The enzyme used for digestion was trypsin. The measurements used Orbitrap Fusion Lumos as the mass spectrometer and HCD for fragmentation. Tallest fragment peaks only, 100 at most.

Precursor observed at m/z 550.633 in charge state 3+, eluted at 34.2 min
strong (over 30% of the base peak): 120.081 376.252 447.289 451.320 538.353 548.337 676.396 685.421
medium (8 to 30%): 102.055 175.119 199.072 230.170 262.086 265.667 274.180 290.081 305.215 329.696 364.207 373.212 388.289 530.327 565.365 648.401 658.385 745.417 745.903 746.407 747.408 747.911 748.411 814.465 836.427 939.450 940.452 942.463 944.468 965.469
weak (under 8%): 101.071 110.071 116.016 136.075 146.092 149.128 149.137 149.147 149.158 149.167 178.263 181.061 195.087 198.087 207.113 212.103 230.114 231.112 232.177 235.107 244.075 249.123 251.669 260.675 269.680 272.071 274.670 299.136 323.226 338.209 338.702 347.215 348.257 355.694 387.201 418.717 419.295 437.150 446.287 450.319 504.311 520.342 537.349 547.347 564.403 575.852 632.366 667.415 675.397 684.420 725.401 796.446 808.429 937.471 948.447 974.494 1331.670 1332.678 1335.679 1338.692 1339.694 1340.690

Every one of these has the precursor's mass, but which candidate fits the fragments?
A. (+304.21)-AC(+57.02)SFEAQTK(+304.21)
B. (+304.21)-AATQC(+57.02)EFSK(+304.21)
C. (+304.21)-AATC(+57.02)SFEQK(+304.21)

Choice B ((+304.21)-AATQC(+57.02)EFSK(+304.21)). Matching the b and y ions to the spectrum gives 2 for A, 12 for B and 5 for C.

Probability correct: 0.99
Assignments: {"y1": 451.320, "y2": 538.353, "y2²⁺": 269.680, "y3": 685.421, "y4": 814.465, "y5": 974.494, "b1": 376.252, "b2": 447.289, "b3": 548.337, "b4": 676.396, "b5": 836.427, "b6": 965.469, "y2-H2O²⁺": 260.675, "y3-H2O": 667.415, "y4-H2O": 796.446, "b3-H2O": 530.327, "b4-H2O": 658.385, "b6-NH3": 948.447, "a1": 348.257, "a2": 419.295, "a3": 520.342, "a4": 648.401, "a5": 808.429, "a6": 937.471, "int FS-CO": 207.113, "int TQ-H2O": 212.103, "int TQ": 230.114, "int FS": 235.107, "int C(+57.02)E-CO": 262.086, "int C(+57.02)E-H2O": 272.071, "int C(+57.02)E": 290.081, "int C(+57.02)EF": 437.150, "imm(Q)": 101.071, "imm(E)": 102.055, "imm(F)": 120.081, "whole tag": 305.215}